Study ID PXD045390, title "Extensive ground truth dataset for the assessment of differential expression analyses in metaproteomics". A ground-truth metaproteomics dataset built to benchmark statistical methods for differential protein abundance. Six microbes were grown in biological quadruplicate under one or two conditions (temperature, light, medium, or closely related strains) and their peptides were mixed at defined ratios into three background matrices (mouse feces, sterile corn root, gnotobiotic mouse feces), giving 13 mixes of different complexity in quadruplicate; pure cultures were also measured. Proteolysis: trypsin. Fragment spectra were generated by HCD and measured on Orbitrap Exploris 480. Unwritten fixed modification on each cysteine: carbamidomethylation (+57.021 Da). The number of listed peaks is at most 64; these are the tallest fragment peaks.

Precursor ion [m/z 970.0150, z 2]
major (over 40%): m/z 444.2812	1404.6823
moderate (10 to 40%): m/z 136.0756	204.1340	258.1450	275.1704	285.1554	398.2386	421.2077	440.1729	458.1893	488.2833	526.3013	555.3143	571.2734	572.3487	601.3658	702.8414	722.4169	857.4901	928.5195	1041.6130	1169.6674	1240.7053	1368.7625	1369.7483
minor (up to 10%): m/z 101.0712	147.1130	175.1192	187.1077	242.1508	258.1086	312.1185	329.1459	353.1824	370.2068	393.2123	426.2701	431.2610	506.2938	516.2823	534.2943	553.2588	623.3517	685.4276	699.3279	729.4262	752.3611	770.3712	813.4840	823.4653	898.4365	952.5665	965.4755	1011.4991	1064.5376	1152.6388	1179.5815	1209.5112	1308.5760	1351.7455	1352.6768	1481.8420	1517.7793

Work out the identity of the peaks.
147.11 -> y(1) | 204.13 -> y(2) | 275.17 -> y(3) | 431.26 -> y(5) | 488.28 -> y(6) | 601.37 -> y(7) | 729.43 -> y(8) | 857.49 -> y(9) | 928.52 -> y(10) | 1041.61 -> y(11) | 1169.67 -> y(12) | 1240.71 -> y(13) | 1368.76 -> y(14) | 1481.84 -> y(15) | 458.19 -> b(4) | 571.27 -> b(5) | 699.33 -> b(6) | 770.37 -> b(7) | 898.44 -> b(8) | 1011.50 -> b(9) | 187.11 -> y(2)-NH3 | 258.15 -> y(3)-NH3 | 1152.64 -> y(12)-NH3 | 1351.75 -> y(14)-NH3 | 312.12 -> b(3)-H2O | 440.17 -> b(4)-H2O | 553.26 -> b(5)-H2O | 752.36 -> b(7)-H2O | 1064.54 -> b(10)-H2O | 242.15 -> int. QL | 258.11 -> int. EQ | 285.16 -> int. GGVA | 329.15 -> int. AEQ | 370.21 -> int. QLQ | 101.07 -> immonium Q

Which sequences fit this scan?
EAEQLQAQIAQQIGGVAGK
Conf.: 99%

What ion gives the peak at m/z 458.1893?
The peak at m/z 458.1893 belongs to b(4), i.e. the first 4 residues (EAEQ), charge 1+.

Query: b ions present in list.
b4, b5, b6, b7, b8 and b9.

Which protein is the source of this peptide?
Motility protein (motB, Q1MLD6, Rhizobium johnstonii), residues 292 to 310 (other genes whose proteins hold it: 9).

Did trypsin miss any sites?
Zero missed sites.